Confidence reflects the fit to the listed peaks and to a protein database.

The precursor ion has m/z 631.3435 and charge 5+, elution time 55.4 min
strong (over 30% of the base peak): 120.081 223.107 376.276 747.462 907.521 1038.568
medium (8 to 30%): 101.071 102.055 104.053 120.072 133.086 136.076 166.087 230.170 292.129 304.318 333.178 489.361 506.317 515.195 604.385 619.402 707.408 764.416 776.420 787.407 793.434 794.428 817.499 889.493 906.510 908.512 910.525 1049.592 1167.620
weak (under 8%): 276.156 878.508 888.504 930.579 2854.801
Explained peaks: 376.276 is y1 +K[TMT6plex]; 489.361 is y2 +I; 604.385 is y3 +D; 764.416 is y4 +C[Carbamidomethyl]; 1049.592 is y7 +TAL; 506.317 is b2 +[TMT6plex]-YL; 619.402 is b3 +L; 747.462 is b4 +Q; 910.525 is b5 +Y; 1038.568 is b6 +Q; 1167.620 is b7 +E; 292.129 is internal-QY; 515.195 is internal-PC[Carbamidomethyl]EQ; 101.071 is imm(Q); 102.055 is imm(E); 136.076 is imm(Y); 230.170 is intact tag
Shortlist: {"[TMT6plex]-YLLQYQEPIPC[Carbamidomethyl]EQLVTALC[Carbamidomethyl]DIK[TMT6plex]": "99%"}
Cleavages seen: 11 of 21
Protein: Proteasome subunit alpha type-4 (Psma4, P21670)
Taxon: Rattus norvegicus
Order not fixed by the main ion series: Y1-L2, P8-V15, T16-L18

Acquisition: Source species: Rattus norvegicus. Conditions of this sample: material: adenohypophysis; multiplexed conditions: negative control and GnRH (gonadorelin) treated. Proteolytic enzyme: trypsin. Fragment spectra were generated by HCD and measured on Q Exactive HF.